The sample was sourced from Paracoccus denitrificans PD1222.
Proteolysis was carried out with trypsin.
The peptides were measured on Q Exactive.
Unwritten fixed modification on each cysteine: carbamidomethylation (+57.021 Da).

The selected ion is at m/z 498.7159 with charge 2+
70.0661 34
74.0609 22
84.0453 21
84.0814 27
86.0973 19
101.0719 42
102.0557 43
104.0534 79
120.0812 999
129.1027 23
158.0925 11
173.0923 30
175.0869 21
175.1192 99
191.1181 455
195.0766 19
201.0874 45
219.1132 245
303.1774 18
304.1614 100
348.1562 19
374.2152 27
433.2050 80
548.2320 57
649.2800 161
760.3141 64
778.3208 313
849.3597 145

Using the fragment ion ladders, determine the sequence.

The neutral mass of the precursor (m/z 498.7159, 2+) is 995.417 Da.

y series, read from the C-terminus, beginning at water plus a proton (19.018):
y1 175.1192: +156.1014 = R
y2 304.1614: +129.0422 = E
y3 433.2050: +129.0436 = E
y4 548.2320: +115.0270 = D
y5 649.2800: +101.0480 = T
y6 778.3208: +129.0408 = E
y7 849.3597: +71.0389 = A
Subtract the last y ion from the whole peptide (MH+): 147.06 = F

b series, N-terminal end first, starting from the mass of a proton (1.007):
b2 219.1132: +218.1059 = perhaps A + F (order unknown)
b3 348.1562: +129.0430 = E

Spectrum assigned to FAETDEER (calc. 995.420 Da).

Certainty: very strong, 99%
Explained peaks: 120.0812 = F immonium | 191.1181 = a2 | 778.3208 = y6 | 219.1132 = b2 | 649.2800 = y5 | 849.3597 = y7 | 304.1614 = y2 | 175.1192 = y1 | 433.2050 = y3 | 760.3141 = y6-H2O | 548.2320 = y4 | 201.0874 = int(AE) | 102.0557 = E immonium | 173.0923 = int(AE-CO) | 74.0609 = T immonium | 84.0453 = E-H2O immonium | 348.1562 = b3 | 158.0925 = y1-NH3